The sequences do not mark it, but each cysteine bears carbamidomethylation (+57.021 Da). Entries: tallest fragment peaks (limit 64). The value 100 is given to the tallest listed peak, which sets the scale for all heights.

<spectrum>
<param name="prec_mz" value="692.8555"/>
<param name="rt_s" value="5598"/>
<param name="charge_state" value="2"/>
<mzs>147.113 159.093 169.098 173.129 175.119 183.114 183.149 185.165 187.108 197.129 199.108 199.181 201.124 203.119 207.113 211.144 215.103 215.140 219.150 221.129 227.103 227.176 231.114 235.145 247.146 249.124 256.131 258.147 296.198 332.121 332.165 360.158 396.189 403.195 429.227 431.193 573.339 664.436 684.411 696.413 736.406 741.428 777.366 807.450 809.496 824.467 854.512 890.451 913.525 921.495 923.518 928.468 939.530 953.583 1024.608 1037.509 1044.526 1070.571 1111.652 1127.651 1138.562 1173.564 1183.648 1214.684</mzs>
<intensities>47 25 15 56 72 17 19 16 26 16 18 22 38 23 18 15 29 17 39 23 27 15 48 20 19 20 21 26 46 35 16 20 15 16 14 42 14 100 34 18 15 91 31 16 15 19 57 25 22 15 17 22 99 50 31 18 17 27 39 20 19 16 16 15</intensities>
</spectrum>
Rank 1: VFTFLSADEVEK
Confidence: high, 90%
Modifications: none | Elemental formula: C64H97N13O21 | Monoisotopic mass: 1383.6922 Da | Precursor mass error: +3.1 ppm | Explained intensity: 12% | Cleavages seen: 5 of 11 | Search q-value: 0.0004 | Order not shown by the fragments: V1-F2, S6-E11
Fragment matches: y1 at 147.113 | y7 at 777.366 | y8 at 890.451 | y9 at 1037.509 | y10 at 1138.562 | b2 at 247.146 | y2-H2O at 258.147 | a2 at 219.150

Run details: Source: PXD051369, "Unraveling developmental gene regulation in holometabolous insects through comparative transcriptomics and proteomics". Source organism: Bombyx mori. Conditions of this sample: material: whole animal; time: pupa, day 3 post-pupation; stage: pupa. The protease here was trypsin. Fragmentation: HCD; instrument: Orbitrap Exploris 480.